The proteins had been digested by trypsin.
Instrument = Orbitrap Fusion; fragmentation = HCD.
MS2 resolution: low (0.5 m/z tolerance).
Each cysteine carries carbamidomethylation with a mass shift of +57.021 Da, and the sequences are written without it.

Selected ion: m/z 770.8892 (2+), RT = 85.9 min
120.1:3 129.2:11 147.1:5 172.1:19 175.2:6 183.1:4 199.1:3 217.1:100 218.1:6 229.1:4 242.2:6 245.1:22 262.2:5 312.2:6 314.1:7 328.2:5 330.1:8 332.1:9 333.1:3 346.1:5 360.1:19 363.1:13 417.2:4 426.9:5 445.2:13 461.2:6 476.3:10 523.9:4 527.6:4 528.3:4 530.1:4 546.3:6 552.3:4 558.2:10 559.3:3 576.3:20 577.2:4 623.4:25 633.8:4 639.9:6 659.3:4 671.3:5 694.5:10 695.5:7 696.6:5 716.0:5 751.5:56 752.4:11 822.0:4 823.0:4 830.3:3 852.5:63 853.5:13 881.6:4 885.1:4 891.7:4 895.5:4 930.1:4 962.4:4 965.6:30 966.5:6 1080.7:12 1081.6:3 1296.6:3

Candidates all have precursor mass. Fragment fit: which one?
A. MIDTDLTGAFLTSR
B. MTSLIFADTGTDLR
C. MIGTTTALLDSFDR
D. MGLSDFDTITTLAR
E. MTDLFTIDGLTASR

It is A, MIDTDLTGAFLTSR. b and y ion matches: 16 for A, 2 for B, 5 for C, 3 for D and 8 for E.

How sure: secure
Fragment matches: 120.1: imm F | 175.2: y1 | 217.1: a2 | 245.1: b2 | 262.2: y2 | 332.1: a3 | 346.1: y3-NH3 | 360.1: b3 | 363.1: y3 | 426.9: y8²⁺ | 461.2: b4 | 476.3: y4 | 558.2: b5-H2O | 559.3: b5-H2O isotope | 576.3: b5 | 577.2: b5 isotope | 623.4: y5 | 671.3: b6-H2O | 694.5: y6 | 751.5: y7 | 752.4: y7 isotope | 852.5: y8 | 853.5: y8 isotope | 965.6: y9 | 966.5: y9 isotope | 1080.7: y10 | 1081.6: y10 isotope | 1296.6: y12